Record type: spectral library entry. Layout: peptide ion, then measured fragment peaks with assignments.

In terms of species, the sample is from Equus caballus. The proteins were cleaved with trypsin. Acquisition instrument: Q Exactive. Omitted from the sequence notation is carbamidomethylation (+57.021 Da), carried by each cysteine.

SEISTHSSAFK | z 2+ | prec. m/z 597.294
m/z 864.424 intensité 20 "y8"
m/z 855.387 intensité 22
m/z 579.281 intensité 17
m/z 539.281 intensité 12 "y5"
m/z 468.245 intensité 11
m/z 467.180 intensité 22
m/z 465.208 intensité 21
m/z 452.249 intensité 13 "y4"
m/z 374.240 intensité 10
m/z 357.068 intensité 34
m/z 339.166 intensité 100
m/z 338.183 intensité 17
m/z 301.059 intensité 14
m/z 287.007 intensité 23
m/z 285.010 intensité 19
m/z 260.197 intensité 16
m/z 241.093 intensité 10
m/z 225.123 intensité 12
m/z 224.139 intensité 11
m/z 217.082 intensité 50 "b2"
m/z 197.128 intensité 10
m/z 196.145 intensité 10
m/z 189.087 intensité 41 "a2"
m/z 175.119 intensité 9
m/z 171.077 intensité 13
m/z 155.118 intensité 9
m/z 154.050 intensité 10
m/z 147.113 intensité 45 "y1"
m/z 130.086 intensité 27 "y1-NH3"
Match probability: 99%

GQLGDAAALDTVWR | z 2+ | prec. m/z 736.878
m/z 1174.581 intensité 32 "y11"
m/z 1002.535 intensité 24 "y9"
m/z 931.496 intensité 32 "y8"
m/z 860.462 intensité 31 "y7"
m/z 680.289 intensité 76
m/z 561.315 intensité 31 "y4"
m/z 361.155 intensité 24
m/z 333.160 intensité 37
m/z 325.151 intensité 18
m/z 286.140 intensité 24 "int. LGD"
m/z 244.093 intensité 36 "int. GDA"
m/z 226.083 intensité 23
m/z 221.677 intensité 18
m/z 216.098 intensité 20
m/z 186.087 intensité 90 "b2"
m/z 175.119 intensité 48 "y1"
m/z 171.113 intensité 20 "int. LG"
m/z 170.097 intensité 25
m/z 169.061 intensité 43 "b2-NH3"
m/z 159.092 intensité 31 "imm W"
m/z 158.093 intensité 11 "a2"
m/z 152.034 intensité 20
m/z 147.113 intensité 19
m/z 136.076 intensité 100
Match probability: 99%

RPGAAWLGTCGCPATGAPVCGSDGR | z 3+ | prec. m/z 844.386
m/z 1287.573 intensité 25 "b12"
m/z 1259.576 intensité 23 "a12"
m/z 1244.569 intensité 34 "y13"
m/z 1237.585 intensité 100
m/z 1196.559 intensité 8
m/z 1147.503 intensité 8
m/z 1127.543 intensité 12 "b11"
m/z 1076.480 intensité 25 "y11"
m/z 975.432 intensité 40 "y10"
m/z 923.440 intensité 7
m/z 918.401 intensité 8 "y9"
m/z 910.489 intensité 11 "b9"
m/z 906.405 intensité 8
m/z 847.373 intensité 83 "y8"
m/z 809.442 intensité 12 "b8"
m/z 794.404 intensité 13
m/z 752.422 intensité 17 "b7"
m/z 750.313 intensité 7 "y7"
m/z 724.420 intensité 7
m/z 665.362 intensité 47
m/z 651.251 intensité 25 "y6"
m/z 639.336 intensité 16 "b6"
m/z 629.146 intensité 8
m/z 612.124 intensité 12
m/z 584.129 intensité 10
m/z 566.293 intensité 17
m/z 548.282 intensité 16
m/z 491.222 intensité 12 "y5"
m/z 453.255 intensité 7 "b5"
m/z 437.251 intensité 28
m/z 398.201 intensité 6 "int. PATGA"
m/z 378.088 intensité 8 "int. CGC"
m/z 370.206 intensité 7
m/z 338.182 intensité 17
m/z 327.164 intensité 6 "int. PATG"
m/z 321.154 intensité 8
m/z 315.145 intensité 10
m/z 298.119 intensité 12
m/z 274.092 intensité 9
m/z 270.144 intensité 17 "int. PAT"
m/z 252.134 intensité 10 "int. PAT-H2O"
m/z 235.086 intensité 11
m/z 232.141 intensité 51 "y2"
m/z 226.118 intensité 7 "int. PGA"
m/z 218.058 intensité 7 "int. CG"
m/z 204.113 intensité 10
m/z 204.087 intensité 20
m/z 201.123 intensité 6
m/z 197.128 intensité 7 "int. PV"
m/z 187.087 intensité 8
m/z 186.075 intensité 7
m/z 175.119 intensité 50 "y1"
m/z 170.060 intensité 25
m/z 169.134 intensité 15 "int. PV-CO"
m/z 169.097 intensité 22 "int. PA"
m/z 168.066 intensité 15
m/z 159.092 intensité 43 "imm W"
m/z 158.092 intensité 10 "y1-NH3"
m/z 141.102 intensité 18 "int. PA-CO"
m/z 138.055 intensité 47
m/z 136.076 intensité 8
m/z 133.043 intensité 22 "imm C(cam)"
m/z 132.081 intensité 12
m/z 130.065 intensité 21
Match probability: 99%